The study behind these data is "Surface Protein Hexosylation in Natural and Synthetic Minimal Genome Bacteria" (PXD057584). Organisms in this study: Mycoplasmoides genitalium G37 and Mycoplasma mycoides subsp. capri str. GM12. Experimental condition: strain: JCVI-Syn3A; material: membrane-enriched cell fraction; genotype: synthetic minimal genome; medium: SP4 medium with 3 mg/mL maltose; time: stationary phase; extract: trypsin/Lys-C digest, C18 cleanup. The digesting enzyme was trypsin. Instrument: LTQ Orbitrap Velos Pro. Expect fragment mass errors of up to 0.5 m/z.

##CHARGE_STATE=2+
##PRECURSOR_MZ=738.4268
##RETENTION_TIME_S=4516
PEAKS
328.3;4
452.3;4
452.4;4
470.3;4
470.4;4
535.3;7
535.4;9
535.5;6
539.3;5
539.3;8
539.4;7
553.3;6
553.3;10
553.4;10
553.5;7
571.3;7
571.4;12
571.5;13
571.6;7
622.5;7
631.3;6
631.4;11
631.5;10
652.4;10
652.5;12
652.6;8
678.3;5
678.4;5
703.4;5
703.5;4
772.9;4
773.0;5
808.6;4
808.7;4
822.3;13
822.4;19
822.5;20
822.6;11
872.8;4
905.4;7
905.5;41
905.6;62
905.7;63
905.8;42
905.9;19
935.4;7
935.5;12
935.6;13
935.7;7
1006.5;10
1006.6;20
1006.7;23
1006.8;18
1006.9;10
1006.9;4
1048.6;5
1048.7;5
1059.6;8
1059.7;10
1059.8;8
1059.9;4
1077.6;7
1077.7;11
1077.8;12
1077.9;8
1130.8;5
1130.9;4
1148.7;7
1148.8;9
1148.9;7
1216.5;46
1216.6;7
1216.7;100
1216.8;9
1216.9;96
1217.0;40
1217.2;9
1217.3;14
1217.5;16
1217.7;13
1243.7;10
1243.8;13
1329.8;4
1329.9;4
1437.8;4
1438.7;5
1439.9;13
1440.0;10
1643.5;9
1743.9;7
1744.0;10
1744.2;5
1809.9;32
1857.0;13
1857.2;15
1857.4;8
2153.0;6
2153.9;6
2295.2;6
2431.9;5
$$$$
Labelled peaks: 808.7 y8 | 905.7 y9 +P | 1006.7 y10 +T | 1077.8 y11 +A | 539.4 y11++ | 1148.8 y12 +A | 631.4 y13++ +L | 328.3 b3 +TLL | 470.4 b5 +AA | 571.5 b6 +T | 1216.7 b13 | 1329.9 b14 +I | 1059.7 y11-H2O | 1130.8 y12-H2O | 1243.8 y13-H2O | 622.5 y13-H2O++ | 452.3 b5-H2O | 553.3 b6-H2O
Best match: TLLAATPGASVYAIK
Match confidence: probable, 90%
Precursor mass error: -0.3 ppm | Intensity explained: 23% | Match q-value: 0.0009 | Precursor neutral mass: 1474.839 Da